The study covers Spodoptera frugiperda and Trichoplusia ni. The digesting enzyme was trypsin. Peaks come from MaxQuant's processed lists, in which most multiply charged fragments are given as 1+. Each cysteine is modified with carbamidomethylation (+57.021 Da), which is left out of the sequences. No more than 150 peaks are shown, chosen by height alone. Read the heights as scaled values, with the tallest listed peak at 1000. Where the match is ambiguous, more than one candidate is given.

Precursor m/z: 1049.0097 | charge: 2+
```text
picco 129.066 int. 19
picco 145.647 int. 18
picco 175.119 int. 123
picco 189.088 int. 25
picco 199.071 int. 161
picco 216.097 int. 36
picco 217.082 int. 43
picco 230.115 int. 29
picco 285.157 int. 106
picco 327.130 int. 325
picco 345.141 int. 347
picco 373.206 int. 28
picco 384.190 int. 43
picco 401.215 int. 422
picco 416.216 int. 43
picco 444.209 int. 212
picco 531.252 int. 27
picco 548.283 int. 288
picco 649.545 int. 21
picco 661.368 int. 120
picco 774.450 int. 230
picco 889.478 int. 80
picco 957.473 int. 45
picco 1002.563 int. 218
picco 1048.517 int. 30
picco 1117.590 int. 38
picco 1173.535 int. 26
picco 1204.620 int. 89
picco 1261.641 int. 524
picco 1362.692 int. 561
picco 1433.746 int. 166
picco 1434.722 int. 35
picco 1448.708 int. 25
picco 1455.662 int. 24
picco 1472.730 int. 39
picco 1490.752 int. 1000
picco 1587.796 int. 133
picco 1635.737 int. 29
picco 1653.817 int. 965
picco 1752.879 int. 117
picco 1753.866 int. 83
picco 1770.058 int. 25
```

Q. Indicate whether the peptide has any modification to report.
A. Modifications to report: none.

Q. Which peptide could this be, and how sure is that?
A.
  DTQVYGATGSDLDLLFPER: secure

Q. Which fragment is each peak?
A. 129.07 int(GA), 175.12 y1, 189.09 a2, 199.07 b2-H2O, 217.08 b2, 230.12 int(TQ), 327.13 b3-H2O, 345.14 b3, 384.19 y3-NH3, 401.22 y3, 416.22 a4, 444.21 b4, 531.25 y4-NH3, 548.28 y4, 661.37 y5, 774.45 y6, 889.48 y7, 1002.56 y8, 1117.59 y9, 1204.62 y10, 1261.64 y11, 1362.69 y12, 1472.73 y14-H2O, 1490.75 y14, 1653.82 y15, 1752.88 y16

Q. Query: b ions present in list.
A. b2, b3 and b4.

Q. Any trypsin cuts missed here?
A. Missed cleavages: none.

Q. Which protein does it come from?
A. Solute carrier family 12 member 8 (LOC118279008, A0A2H1X207, Spodoptera frugiperda), residues 477 to 495; number of other genes with the same peptide: 1.

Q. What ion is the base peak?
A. The signal at m/z 1490.752 corresponds to y14, namely the last 14 residues (GATGSDLDLLFPER), charge 1+.